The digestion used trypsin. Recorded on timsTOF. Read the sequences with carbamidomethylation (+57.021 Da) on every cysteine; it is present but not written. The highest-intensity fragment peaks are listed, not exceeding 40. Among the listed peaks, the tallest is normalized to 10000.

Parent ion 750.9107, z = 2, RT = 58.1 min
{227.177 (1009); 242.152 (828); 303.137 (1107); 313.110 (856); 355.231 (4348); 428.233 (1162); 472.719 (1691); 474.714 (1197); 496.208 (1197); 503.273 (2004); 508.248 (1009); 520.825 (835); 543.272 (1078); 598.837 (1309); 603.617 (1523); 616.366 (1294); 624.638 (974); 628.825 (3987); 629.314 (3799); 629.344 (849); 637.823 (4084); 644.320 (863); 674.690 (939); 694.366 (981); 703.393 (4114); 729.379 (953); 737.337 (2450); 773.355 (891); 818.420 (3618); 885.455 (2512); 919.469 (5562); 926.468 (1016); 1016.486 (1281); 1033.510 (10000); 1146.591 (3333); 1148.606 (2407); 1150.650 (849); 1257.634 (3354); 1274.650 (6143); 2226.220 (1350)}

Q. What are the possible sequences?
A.
#1 IIQINTDSLVQEK (99%)

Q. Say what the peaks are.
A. 1033.510 y9, 1274.650 y11, 919.469 y8, 355.231 b3, 703.393 y6, 637.823 y11++, 628.825 y11-H2O++, 629.314 y11-NH3++, 818.420 y7, 1257.634 y11-NH3, 1146.591 y10, 885.455 b8, 503.273 y4, 616.366 y5, 1016.486 y9-NH3, 227.177 b2, 508.248 y9-H2O++, 694.366 y12++